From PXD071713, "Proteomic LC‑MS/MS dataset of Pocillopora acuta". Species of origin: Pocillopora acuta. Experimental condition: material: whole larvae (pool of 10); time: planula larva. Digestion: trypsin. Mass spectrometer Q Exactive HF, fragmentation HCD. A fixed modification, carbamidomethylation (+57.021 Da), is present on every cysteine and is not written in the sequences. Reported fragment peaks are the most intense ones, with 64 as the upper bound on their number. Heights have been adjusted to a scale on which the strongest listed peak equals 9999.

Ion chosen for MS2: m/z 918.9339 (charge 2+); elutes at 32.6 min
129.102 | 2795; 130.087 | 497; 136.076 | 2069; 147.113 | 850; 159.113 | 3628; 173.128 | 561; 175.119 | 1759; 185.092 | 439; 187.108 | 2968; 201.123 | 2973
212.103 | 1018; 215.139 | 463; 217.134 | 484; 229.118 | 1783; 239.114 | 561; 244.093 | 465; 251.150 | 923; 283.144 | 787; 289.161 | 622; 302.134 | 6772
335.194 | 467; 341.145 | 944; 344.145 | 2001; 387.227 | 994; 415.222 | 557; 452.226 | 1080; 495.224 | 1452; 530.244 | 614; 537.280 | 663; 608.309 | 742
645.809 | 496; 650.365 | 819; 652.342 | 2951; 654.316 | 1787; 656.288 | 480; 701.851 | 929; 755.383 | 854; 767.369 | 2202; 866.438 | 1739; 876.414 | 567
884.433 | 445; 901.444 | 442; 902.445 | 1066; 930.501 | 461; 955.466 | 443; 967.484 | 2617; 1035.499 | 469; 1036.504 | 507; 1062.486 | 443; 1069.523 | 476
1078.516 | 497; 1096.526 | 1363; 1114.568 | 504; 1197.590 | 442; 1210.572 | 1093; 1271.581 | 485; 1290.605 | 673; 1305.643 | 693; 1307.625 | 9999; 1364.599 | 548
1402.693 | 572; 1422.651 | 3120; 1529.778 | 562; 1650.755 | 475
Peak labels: [(175.119, "y1"), (289.161, "y2"), (452.226, "y3"), (652.342, "y5"), (767.369, "y6"), (866.438, "y7"), (967.484, "y8"), (1096.526, "y9"), (1210.572, "y10"), (1307.625, "y11"), (654.316, "y11++"), (1422.651, "y12"), (1650.755, "y14"), (187.108, "b2"), (302.134, "b3"), (415.222, "b4"), (530.244, "b5"), (1078.516, "y9-H2O"), (1290.605, "y11-NH3"), (645.809, "y11-NH3++"), (159.113, "a2"), (387.227, "a4"), (173.128, "int(TV-CO)"), (201.123, "int(TV)"), (212.103, "int(PN)"), (229.118, "int(DI)"), (244.093, "int(NE)"), (341.145, "int(PNE)"), (344.145, "int(DID)"), (656.288, "int(PNETVD)"), (136.076, "imm Y")]
Plausible peptides: {"SVDIDPNETVDSLYNR": "firm, 99%"}
Mods: none; Formula: C77H121N21O31; Intensity explained: 73%; Bond coverage: 13 of 15; Neutral mass: 1835.853 Da